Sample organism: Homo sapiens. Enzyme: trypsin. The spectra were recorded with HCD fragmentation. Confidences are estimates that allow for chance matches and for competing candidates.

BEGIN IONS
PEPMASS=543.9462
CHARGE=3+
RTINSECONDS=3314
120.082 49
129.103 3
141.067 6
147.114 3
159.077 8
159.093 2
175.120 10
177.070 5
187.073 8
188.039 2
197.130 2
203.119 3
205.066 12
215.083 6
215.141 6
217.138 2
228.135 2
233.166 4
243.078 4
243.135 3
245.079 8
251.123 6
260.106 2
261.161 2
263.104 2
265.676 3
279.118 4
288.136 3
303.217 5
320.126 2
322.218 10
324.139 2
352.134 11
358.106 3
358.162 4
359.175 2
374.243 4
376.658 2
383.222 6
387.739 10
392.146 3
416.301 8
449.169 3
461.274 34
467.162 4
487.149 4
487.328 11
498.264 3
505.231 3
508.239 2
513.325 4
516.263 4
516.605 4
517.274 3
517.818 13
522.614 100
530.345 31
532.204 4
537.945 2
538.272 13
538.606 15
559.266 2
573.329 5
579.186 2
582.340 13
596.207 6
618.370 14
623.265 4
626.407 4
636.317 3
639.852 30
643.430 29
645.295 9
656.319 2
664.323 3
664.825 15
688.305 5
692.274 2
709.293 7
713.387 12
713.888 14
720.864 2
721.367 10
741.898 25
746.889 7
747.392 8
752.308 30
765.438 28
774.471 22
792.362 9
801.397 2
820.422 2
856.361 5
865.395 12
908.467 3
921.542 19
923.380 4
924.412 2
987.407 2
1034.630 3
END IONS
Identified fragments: y1 175.120; y2 303.217; y3 416.301; y4 530.345; y4²⁺ 265.676; y5 643.430; y5²⁺ 322.218; y6 774.471; y6²⁺ 387.739; y7 921.542; y7²⁺ 461.274; y8 1034.630; y8²⁺ 517.818; y9²⁺ 582.340; y10²⁺ 639.852; y11²⁺ 713.387; y12²⁺ 741.898; b2 205.066; b3 352.134; b4 467.162; b5 596.207; b6 709.293; b7 856.361; b8 987.407; y5-NH3 626.407; y9-H2O²⁺ 573.329; b2-CH4SO 141.067; b3-CH4SO 288.136; b5-CH4SO 532.204; b6-CH4SO 645.295; b7-CH4SO 792.362; a2 177.070; a3 324.139; prec-CH4SO³⁺ 522.614; prec-H2O³⁺ 537.945; prec-NH3³⁺ 538.272; EI-CO internal 215.141; IN internal 228.135; IF-CO internal 233.166; EI internal 243.135; DE internal 245.079; FM-CO internal 251.123; IF internal 261.161; FD internal 263.104; FM internal 279.118; GFD internal 320.126; DEI internal 358.162; MIN internal 359.175; FDE internal 392.146; GFDE internal 449.169; FDEI internal 505.231; immonium F 120.082; prec-NH3³⁺ M+1 538.606; y11²⁺ M+1 713.888
Best candidate: M[Oxidation]GFDEIFMINLKR
Conf.: very high
PTMs: oxidation on M1
Monoisotopic mass: 1628.8055 Da
Explained intensity: 70%
Cleavages seen: 12 of 12
Protein match: Procollagen galactosyltransferase 2 (COLGALT2, Q8IYK4)
Location: 339-351
Measured neutral mass: 1628.817 Da
Residues whose order the peaks leave open: none